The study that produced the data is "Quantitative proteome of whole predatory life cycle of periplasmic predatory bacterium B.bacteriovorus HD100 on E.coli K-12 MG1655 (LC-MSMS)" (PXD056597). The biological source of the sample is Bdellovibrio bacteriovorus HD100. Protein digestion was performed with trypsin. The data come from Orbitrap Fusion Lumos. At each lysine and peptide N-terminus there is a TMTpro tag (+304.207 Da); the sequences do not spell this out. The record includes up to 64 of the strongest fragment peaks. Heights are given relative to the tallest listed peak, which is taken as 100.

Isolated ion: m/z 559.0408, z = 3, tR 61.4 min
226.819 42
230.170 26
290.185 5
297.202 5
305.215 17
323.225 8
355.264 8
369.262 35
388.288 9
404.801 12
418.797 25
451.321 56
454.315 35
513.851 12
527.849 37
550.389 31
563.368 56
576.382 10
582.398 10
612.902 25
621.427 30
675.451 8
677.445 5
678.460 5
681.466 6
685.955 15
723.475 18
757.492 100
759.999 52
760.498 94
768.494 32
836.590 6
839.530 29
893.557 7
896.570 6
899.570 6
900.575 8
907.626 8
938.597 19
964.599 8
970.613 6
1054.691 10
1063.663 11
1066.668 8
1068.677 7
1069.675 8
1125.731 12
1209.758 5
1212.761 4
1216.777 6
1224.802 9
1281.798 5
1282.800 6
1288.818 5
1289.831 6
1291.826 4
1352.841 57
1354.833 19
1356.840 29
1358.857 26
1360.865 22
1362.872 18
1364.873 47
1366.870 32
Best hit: KVAFAVK
Estimated confidence: 99%
Competing matches: n/a
Formula: C61[13C]21H138N12[15N]6O17
Calculated monoisotopic mass: 1674.1014 Da
Matched intensity: 37%
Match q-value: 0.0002
Protein match: Asparaginase (Bd2485, Q6MKB9)
Precursor neutral mass: 1674.101 Da
Residues whose order the peaks leave open: none
Fragment ions:
226.819 42 n/a
230.170 26 n/a
290.185 5 n/a
297.202 5 n/a
305.215 17 whole tag
323.225 8 n/a
355.264 8 n/a
369.262 35 b1++
388.288 9 n/a
404.801 12 n/a
418.797 25 b2++
451.321 56 y1
454.315 35 b3++
513.851 12 n/a
527.849 37 b4++
550.389 31 y2
563.368 56 b5++
576.382 10 n/a
582.398 10 n/a
612.902 25 b6++
621.427 30 y3
675.451 8 n/a
677.445 5 n/a
678.460 5 n/a
681.466 6 n/a
685.955 15 n/a
723.475 18 n/a
757.492 100 n/a
759.999 52 n/a
760.498 94 n/a
768.494 32 y4
836.590 6 b2
839.530 29 y5
893.557 7 n/a
896.570 6 n/a
899.570 6 n/a
900.575 8 n/a
907.626 8 b3
938.597 19 y6
964.599 8 n/a
970.613 6 n/a
1054.691 10 b4
1063.663 11 n/a
1066.668 8 n/a
1068.677 7 n/a
1069.675 8 n/a
1125.731 12 b5
1209.758 5 n/a
1212.761 4 n/a
1216.777 6 n/a
1224.802 9 b6
1281.798 5 n/a
1282.800 6 n/a
1288.818 5 n/a
1289.831 6 n/a
1291.826 4 n/a
1352.841 57 n/a
1354.833 19 n/a
1356.840 29 n/a
1358.857 26 n/a
1360.865 22 n/a
1362.872 18 n/a
1364.873 47 n/a
1366.870 32 n/a